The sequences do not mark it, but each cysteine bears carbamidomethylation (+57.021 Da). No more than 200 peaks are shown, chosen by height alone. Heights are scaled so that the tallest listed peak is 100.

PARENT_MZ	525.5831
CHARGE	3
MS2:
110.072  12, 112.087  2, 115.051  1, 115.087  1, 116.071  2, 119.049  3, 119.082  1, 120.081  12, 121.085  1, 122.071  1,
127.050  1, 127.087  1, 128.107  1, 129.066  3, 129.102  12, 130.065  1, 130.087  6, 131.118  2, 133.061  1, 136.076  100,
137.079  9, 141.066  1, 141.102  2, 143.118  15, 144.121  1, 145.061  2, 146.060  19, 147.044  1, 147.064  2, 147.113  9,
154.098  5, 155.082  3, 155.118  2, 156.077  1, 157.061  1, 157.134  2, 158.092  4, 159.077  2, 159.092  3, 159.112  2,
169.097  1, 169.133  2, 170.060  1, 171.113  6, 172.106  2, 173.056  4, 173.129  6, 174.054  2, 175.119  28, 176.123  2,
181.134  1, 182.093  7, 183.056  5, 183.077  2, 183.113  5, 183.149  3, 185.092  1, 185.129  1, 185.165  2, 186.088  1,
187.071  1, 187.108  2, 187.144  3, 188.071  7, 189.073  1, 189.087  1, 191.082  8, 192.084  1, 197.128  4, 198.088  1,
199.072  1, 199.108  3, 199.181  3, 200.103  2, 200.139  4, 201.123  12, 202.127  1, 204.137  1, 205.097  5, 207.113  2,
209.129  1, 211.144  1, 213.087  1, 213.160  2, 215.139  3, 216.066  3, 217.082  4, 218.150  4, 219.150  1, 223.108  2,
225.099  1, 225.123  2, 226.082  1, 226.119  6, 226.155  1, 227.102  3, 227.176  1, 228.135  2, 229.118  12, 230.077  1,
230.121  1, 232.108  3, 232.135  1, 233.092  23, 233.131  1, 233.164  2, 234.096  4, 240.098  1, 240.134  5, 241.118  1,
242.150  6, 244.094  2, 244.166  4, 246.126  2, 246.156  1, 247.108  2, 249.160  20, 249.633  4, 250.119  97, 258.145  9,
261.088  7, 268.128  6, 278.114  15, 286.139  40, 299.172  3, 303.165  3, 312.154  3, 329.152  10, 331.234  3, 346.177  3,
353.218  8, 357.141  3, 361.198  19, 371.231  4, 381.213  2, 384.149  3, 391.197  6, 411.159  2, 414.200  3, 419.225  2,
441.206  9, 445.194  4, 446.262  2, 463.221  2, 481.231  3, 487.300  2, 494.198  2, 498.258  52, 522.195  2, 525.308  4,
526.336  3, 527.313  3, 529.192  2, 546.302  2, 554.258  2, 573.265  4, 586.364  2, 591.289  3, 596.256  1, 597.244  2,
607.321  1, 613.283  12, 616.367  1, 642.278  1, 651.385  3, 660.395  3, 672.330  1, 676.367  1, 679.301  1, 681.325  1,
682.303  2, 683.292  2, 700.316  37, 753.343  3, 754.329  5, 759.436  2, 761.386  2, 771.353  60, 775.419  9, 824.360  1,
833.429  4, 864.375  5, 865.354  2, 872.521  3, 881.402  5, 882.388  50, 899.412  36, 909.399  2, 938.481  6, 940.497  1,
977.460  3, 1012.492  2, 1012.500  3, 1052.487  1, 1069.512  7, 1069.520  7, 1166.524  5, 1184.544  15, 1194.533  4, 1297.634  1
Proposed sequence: NYIDGLQASDHWR, near certain
Molecular formula: C69H99N21O22
Monoisotopic mass: 1573.7274 Da
Share of listed intensity explained: 61%
Backbone bonds with an ion: 11 of 12
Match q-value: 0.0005
Neutral mass: 1573.727 Da
Stretches of unproven order: N1-Y2
Peak annotations: y1+ = 175.119, y2+ = 361.198, y3+ = 498.258, y3++ = 249.633, y4+ = 613.283, y5+ = 700.316, y6+ = 771.353, y7+ = 899.412, y8+ = 1012.492, y9+ = 1069.520, y10+ = 1184.544, y11+ = 1297.634, b2+ = 278.114, b3+ = 391.197, y1-NH3+ = 158.092, y3-NH3+ = 481.231, y3-NH3++ = 241.118, y4-NH3+ = 596.256, y5-H2O+ = 682.303, y5-NH3+ = 683.292, y6-H2O+ = 753.343, y6-NH3+ = 754.329, y7-H2O+ = 881.402, y7-NH3+ = 882.388, y7-H2O++ = 441.206, y9-NH3+ = 1052.487, y10-H2O+ = 1166.524, b2-NH3+ = 261.088, a2+ = 250.119, AS-H2O internal = 141.066, GL-CO internal = 143.118, DG-CO internal = 145.061, AS internal = 159.077, GL internal = 171.113, QA-CO internal = 172.106, DG internal = 173.056, QA internal = 200.103, ID-CO internal = 201.123, ID internal = 229.118, LQ internal = 242.150, IDG internal = 286.139, GLQ internal = 299.172, ASDH internal = 411.159, DGLQ internal = 414.200, imm. H = 110.072, imm. R-NH3 = 112.087, imm. Y = 136.076, imm. W = 159.092, imm. Y 13C = 137.079, GL-CO internal 13C = 144.121, y1+ 13C = 176.123, ID-CO internal 13C = 202.127, ID internal 13C = 230.121

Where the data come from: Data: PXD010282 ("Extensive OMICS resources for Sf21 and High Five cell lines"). The study's record names Spodoptera frugiperda and Trichoplusia ni. Sample conditions: strain: Sf21; material: cells; extract: tryptic peptides, high pH reversed-phase prefractionated; method: MaxQuant Andromeda peak list, HCD FTMS. Protein digestion was performed with trypsin. These are deconvoluted peaks, so an ion of higher charge, the precursor included, can appear at its 1+ m/z.